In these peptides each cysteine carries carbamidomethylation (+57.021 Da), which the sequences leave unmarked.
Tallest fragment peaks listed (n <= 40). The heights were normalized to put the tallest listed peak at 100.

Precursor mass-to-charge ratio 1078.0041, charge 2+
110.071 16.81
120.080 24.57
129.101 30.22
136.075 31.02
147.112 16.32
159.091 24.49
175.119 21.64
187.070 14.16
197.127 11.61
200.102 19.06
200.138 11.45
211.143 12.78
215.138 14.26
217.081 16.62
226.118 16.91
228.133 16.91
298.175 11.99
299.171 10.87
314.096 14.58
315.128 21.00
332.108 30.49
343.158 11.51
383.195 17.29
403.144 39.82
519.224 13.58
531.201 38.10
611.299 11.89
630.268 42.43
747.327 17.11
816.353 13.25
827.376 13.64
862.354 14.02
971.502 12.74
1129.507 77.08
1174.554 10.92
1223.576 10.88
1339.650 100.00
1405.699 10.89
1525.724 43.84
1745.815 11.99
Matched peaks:
ion	m/z
y4	519.224
y6	747.327
y7	862.354
y10	1129.507
y12	1339.650
y13	1525.724
b2	217.081
b3	332.108
b4	403.144
b5	531.201
b6	630.268
b7	816.353
b3-H2O	314.096
internal DA	187.070
internal AQ	200.102
internal QV-CO	200.138
internal PI	211.143
internal QV	228.133
internal AQV	299.171
internal DAQ	315.128
internal PAVDVE	611.299
imm H	110.071
imm F	120.080
imm W	159.091
Putative peptide: DTDAQVWPIPAVDVETDHF, secure, 99%
Modified residues: none
Formula: C97H139N23O33
Monoisotopic mass: 2153.9906 Da
Share of listed intensity explained: 72%
Precursor neutral mass: 2153.994 Da
Cleavage: one end was not made by the enzyme

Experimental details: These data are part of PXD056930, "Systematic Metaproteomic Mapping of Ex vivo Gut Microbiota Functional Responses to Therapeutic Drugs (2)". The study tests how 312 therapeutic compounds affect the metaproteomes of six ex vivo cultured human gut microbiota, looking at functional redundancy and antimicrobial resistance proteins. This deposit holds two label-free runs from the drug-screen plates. Sample conditions: organism: human gut metagenome; material: feces (ex vivo cultured gut microbiota). The protease here was trypsin. Mass spectrometer: Orbitrap Exploris 480. Fragmentation method: HCD.